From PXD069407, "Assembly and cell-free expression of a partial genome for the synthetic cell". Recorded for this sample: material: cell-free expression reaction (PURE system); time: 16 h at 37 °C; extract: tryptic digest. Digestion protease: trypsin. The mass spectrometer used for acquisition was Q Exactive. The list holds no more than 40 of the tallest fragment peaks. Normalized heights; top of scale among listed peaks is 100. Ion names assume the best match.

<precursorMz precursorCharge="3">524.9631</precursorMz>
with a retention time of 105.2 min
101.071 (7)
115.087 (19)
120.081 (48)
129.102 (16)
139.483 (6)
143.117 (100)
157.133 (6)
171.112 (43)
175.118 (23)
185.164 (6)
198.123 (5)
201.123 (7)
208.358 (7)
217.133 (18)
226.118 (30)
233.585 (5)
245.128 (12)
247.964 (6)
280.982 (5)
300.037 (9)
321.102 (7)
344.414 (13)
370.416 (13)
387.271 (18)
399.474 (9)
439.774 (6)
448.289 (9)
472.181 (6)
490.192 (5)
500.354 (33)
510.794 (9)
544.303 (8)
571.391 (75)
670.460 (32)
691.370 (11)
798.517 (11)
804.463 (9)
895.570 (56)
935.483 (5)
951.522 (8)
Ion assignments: 175.118 (y1 +R), 387.271 (y3 +LV), 500.354 (y4 +L), 571.391 (y5 +A), 670.460 (y6 +V), 798.517 (y7 +Q), 895.570 (y8 +P), 448.289 (y8²⁺), 171.112 (b2 +AV), 439.774 (y8-NH3²⁺), 143.117 (a2), 198.123 (internal PQ-CO), 217.133 (internal FP-CO), 226.118 (internal PQ), 245.128 (internal FP), 101.071 (imm. Q), 120.081 (imm. F)
First choice: AVEGSSFPQVALLVR
How sure: 0.99
Mods: none | Chemical formula: C71H117N19O21 | Monoisotopic mass: 1571.8671 Da | Precursor mass error: +0.2 ppm | Intensity explained: 73% | Cleavages seen: 8 of 14 | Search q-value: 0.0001 | Source protein: Proline--tRNA ligase (proS, P16659)